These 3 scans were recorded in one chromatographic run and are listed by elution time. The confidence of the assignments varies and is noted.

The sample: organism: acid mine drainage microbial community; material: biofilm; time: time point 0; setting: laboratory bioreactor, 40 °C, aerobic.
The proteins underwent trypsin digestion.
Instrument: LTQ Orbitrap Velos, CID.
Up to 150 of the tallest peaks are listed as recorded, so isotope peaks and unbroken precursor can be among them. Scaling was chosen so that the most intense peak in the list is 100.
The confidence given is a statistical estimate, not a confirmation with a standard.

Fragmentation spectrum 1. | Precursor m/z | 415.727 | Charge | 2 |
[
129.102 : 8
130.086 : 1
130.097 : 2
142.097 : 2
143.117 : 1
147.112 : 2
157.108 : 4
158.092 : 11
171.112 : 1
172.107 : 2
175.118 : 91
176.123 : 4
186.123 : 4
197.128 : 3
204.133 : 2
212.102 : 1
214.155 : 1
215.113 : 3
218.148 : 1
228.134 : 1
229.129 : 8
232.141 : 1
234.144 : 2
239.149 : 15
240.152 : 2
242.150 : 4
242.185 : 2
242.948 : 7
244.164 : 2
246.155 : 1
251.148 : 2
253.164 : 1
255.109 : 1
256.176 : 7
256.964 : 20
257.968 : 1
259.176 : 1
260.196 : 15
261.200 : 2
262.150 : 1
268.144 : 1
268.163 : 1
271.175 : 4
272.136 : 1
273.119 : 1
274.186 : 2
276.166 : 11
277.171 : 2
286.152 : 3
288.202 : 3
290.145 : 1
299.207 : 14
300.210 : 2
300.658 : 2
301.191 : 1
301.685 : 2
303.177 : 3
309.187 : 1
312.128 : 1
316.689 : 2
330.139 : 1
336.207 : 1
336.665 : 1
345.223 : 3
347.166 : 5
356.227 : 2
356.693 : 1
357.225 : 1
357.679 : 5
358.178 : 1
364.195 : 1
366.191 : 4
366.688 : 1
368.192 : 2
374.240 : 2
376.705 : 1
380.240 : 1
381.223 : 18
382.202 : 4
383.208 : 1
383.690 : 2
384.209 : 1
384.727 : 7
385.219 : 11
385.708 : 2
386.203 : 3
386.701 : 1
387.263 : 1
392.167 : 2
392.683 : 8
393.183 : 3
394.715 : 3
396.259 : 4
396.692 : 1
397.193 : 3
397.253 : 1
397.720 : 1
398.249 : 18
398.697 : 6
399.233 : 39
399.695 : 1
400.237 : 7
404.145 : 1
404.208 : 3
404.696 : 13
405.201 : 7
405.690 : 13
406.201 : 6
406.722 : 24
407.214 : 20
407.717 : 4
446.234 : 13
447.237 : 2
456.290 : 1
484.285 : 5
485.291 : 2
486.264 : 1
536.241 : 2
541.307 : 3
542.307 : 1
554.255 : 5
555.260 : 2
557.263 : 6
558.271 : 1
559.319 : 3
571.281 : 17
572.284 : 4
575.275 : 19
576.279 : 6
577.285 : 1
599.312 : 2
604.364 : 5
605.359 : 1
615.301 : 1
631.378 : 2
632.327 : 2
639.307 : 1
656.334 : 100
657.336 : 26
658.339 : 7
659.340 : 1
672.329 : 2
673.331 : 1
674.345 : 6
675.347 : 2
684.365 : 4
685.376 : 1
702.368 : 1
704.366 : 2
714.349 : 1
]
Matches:
  VREVGDR, probable
Annotated peaks:
- 175.118: y1
- 290.145: y2
- 347.166: y3
- 446.234: y4
- 575.275: y5
- 366.191: y6(2+)
- 256.176: b2
- 385.219: b3
- 484.285: b4
- 541.307: b5
- 656.334: b6
- 157.108: y1-18
- 158.092: y1-17
- 272.136: y2-18
- 273.119: y2-17
- 330.139: y3-17
- 557.263: y5-18
- 714.349: y6-17
- 357.679: y6-17(2+)
- 239.149: b2-17
- 368.192: b3-17
- 262.150: b5-18(2+)
- 639.307: b6-17
- 357.225: a3
- 456.290: a4
- 406.722: precursor-18(2+)
- 407.214: precursor-17(2+)
- 286.152: internal RE
- 176.123: y1 isotope
- 240.152: b2-17 isotope
- 358.178: y6-17(2+) isotope
- 407.717: precursor-17(2+) isotope
- 447.237: y4 isotope
- 485.291: b4 isotope
- 542.307: b5 isotope
- 558.271: y5-18 isotope
- 576.279: y5 isotope
- 577.285: y5 2nd isotope
- 657.336: b6 isotope
- 658.339: b6 2nd isotope
- 659.340: b6 3rd isotope

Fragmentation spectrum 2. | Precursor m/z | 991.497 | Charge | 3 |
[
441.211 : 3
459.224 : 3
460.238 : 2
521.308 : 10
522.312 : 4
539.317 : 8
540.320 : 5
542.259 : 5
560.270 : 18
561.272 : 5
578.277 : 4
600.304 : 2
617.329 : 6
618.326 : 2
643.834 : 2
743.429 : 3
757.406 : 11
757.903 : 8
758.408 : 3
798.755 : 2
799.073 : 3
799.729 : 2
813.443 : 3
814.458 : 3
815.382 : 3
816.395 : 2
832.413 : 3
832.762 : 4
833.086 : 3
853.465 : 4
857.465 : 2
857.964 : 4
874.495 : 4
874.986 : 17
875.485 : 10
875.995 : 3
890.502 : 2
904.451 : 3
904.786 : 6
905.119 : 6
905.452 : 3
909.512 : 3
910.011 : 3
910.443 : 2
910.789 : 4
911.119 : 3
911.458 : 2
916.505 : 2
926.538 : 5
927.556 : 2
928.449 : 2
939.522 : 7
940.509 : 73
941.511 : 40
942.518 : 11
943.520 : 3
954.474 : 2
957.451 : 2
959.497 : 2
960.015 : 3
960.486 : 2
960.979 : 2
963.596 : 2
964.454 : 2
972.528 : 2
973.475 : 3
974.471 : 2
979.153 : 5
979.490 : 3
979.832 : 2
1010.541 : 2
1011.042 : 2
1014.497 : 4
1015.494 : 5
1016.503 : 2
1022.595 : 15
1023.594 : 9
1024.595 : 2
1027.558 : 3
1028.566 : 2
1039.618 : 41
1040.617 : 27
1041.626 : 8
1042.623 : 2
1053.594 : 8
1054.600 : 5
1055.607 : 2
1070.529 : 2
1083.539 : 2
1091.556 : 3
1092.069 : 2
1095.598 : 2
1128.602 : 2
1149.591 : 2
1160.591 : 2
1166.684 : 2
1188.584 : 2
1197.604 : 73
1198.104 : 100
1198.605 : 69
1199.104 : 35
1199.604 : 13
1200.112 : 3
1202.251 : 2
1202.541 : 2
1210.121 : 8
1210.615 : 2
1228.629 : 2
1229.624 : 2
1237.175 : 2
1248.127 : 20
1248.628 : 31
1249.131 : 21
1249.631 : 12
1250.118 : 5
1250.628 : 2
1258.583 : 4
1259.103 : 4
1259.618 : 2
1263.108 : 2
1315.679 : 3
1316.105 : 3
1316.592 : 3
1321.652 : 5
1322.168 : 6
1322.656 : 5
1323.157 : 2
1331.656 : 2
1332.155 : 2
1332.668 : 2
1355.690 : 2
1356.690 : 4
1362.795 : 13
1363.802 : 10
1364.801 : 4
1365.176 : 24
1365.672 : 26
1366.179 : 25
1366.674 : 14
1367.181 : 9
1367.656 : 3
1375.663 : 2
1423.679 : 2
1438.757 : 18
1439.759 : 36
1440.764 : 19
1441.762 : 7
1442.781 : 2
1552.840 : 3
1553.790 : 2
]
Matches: unknown

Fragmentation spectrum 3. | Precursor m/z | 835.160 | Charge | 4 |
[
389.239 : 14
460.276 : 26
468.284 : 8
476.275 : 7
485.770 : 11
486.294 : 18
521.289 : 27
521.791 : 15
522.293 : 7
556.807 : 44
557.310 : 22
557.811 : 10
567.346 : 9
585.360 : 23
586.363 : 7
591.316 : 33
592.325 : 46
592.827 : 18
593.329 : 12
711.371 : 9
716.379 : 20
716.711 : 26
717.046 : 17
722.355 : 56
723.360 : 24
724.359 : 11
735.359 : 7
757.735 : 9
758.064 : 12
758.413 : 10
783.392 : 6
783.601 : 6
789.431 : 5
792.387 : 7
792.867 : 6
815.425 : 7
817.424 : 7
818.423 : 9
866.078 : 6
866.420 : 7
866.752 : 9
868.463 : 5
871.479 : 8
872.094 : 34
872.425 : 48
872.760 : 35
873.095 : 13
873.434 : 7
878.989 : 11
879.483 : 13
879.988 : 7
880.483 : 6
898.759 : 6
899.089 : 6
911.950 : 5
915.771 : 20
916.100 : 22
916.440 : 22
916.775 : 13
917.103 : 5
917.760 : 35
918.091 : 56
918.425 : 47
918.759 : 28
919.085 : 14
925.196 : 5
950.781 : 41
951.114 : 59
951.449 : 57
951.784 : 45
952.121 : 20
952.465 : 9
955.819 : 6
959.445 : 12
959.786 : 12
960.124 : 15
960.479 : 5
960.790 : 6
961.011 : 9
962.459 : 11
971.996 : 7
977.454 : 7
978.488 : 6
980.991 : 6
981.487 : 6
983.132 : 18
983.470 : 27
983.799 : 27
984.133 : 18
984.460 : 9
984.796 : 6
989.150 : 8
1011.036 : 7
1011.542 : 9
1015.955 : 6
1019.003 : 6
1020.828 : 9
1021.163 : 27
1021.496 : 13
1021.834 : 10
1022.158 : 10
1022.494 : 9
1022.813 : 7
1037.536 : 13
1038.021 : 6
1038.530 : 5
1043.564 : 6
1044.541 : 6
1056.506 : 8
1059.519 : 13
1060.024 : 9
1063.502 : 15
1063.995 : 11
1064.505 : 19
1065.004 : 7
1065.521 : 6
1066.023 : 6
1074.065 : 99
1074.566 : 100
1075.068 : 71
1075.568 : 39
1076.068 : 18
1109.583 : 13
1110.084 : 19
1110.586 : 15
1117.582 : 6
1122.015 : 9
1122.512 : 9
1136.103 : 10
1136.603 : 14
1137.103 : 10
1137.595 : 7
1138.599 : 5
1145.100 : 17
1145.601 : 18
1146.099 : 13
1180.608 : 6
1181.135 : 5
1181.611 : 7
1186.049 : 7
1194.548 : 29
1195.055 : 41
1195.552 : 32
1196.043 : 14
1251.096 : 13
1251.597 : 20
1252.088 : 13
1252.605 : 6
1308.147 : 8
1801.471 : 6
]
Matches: no peptide assigned